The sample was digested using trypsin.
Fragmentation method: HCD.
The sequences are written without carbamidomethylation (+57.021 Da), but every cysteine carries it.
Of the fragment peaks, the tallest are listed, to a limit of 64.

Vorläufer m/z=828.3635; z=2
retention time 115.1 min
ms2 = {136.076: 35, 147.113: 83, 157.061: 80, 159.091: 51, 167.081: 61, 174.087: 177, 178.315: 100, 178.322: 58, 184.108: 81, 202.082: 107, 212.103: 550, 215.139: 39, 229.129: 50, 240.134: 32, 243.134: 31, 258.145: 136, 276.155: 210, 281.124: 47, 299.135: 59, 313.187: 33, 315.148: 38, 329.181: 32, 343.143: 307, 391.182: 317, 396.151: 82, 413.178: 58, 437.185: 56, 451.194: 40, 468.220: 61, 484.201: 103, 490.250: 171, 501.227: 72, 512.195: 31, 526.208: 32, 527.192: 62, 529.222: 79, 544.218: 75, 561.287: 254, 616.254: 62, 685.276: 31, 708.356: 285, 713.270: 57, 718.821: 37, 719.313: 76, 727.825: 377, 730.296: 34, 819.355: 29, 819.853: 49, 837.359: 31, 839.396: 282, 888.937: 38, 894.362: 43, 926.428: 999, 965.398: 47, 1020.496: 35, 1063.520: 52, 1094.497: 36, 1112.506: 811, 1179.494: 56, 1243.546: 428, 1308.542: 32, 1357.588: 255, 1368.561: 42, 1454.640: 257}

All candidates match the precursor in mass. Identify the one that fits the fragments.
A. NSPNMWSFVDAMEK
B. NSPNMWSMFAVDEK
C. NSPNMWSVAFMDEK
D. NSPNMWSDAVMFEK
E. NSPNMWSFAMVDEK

B

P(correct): 99%
Explained peaks: 147.113 y1 | 159.091 immonium W | 174.087 a2 | 184.108 internal PN-CO | 202.082 b2 | 212.103 internal PN | 258.145 y2-H2O | 276.155 y2 | 281.124 b3-H2O | 299.135 b3 | 343.143 internal PNM | 391.182 y3 | 396.151 b4-NH3 | 413.178 b4 | 437.185 internal SMFA | 490.250 y4 | 526.208 b5-H2O | 527.192 b5-NH3 | 529.222 internal PNMW | 544.218 b5 | 561.287 y5 | 616.254 internal PNMWS | 708.356 y6 | 713.270 b6-NH3 | 718.821 y12-H2O 2+ | 719.313 y12-NH3 2+ | 727.825 y12 2+ | 730.296 b6 | 819.355 p-H2O 2+ | 819.853 p-NH3 2+ | 839.396 y7 | 926.428 y8 | 1094.497 y9-H2O | 1112.506 y9 | 1243.546 y10 | 1357.588 y11 | 1454.640 y12